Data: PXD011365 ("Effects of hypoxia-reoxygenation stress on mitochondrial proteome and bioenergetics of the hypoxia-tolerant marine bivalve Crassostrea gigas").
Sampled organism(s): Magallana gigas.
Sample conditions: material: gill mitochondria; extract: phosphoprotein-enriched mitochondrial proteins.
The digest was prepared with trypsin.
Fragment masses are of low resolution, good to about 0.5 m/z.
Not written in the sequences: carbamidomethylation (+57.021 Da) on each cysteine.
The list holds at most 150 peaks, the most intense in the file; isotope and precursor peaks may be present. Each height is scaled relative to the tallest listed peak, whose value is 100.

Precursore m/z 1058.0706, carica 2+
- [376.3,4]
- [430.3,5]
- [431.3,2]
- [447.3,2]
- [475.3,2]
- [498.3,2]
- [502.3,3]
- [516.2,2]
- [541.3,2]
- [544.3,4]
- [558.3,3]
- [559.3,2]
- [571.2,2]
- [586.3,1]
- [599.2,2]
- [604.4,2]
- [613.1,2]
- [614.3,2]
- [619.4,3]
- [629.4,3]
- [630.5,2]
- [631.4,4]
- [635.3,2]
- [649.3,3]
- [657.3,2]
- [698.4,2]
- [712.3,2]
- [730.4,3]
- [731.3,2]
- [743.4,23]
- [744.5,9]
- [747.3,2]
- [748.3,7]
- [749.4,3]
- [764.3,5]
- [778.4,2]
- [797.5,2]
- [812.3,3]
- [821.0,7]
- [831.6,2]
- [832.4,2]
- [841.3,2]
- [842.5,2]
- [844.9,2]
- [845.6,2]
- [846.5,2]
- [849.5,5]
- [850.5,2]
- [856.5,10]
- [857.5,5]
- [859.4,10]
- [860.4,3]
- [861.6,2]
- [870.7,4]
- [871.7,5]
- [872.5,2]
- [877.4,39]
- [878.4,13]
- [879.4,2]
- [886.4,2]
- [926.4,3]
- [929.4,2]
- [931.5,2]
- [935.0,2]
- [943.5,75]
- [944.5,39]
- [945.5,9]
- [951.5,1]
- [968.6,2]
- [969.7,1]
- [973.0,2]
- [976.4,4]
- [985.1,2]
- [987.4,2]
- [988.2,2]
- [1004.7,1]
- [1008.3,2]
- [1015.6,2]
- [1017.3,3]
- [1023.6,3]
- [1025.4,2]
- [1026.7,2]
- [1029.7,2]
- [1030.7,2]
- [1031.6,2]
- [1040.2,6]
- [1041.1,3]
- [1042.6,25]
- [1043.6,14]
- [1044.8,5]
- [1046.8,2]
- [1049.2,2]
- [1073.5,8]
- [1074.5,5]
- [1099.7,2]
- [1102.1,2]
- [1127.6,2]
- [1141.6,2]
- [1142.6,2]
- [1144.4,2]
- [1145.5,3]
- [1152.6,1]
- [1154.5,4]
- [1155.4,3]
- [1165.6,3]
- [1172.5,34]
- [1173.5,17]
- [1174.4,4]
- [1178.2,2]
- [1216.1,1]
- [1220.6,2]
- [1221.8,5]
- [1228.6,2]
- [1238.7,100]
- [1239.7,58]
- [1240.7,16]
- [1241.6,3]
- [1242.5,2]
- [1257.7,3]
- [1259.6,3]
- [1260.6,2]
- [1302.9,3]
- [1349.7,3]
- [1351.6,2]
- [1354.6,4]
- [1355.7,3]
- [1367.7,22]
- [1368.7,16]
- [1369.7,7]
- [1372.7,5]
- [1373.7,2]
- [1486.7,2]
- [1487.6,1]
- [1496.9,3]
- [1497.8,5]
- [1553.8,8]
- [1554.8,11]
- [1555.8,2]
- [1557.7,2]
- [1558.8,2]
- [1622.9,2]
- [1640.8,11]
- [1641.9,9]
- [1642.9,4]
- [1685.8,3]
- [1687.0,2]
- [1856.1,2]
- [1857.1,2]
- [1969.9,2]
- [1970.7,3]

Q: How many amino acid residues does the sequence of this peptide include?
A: It contains 20 residues.

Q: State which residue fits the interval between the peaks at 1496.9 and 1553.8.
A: Peak-to-peak difference 56.9; matches glycine (G), residue mass 57.0.

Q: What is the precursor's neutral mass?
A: 2114.127 Da = 2 × (m/z − 1.00728).

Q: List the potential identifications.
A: IDFVSGEEPVVSINAQGLLK
Probability: 99%

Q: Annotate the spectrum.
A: y4 430.3; y5 558.3; y6 629.4; y7 743.4; y8 856.5; y9 943.5; y10 1042.6; y11 1141.6; y12 1238.7; y13 1367.7; y14 1496.9; y15 1553.8; y16 1640.8; y16²⁺ 821.0; b3 376.3; b4 475.3; b7 748.3; b8 877.4; b10 1073.5; b11 1172.5; b12 1259.6; b13 1372.7; b14 1486.7; b15 1557.7; b16 1685.8; y9-NH3 926.4; y13-H2O 1349.7; b5-H2O 544.3; b7-H2O 730.4; b8-H2O 859.4; b11-H2O 1154.5; b13-H2O 1354.6; y4 M+1 431.3; y6 M+1 630.5; y7 M+1 744.5; b7 M+1 749.4; y8 M+1 857.5; b8-H2O M+1 860.4; b8 M+1 878.4; y9 M+1 944.5; y10 M+1 1043.6; b10 M+1 1074.5; y11 M+1 1142.6; b11-H2O M+1 1155.4; b11 M+1 1173.5; y12 M+1 1239.7; b12 M+1 1260.6; b13-H2O M+1 1355.7; y13 M+1 1368.7; b13 M+1 1373.7; b14 M+1 1487.6; b15 M+1 1558.8; y16 M+1 1641.9; b16 M+1 1687.0

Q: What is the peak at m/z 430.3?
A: That peak, m/z 430.3, is y4: the last 4 residues (GLLK), charge 1+.

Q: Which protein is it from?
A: Neutral alpha-glucosidase AB (CGI_10028648, K1RB91), residues 149 to 168.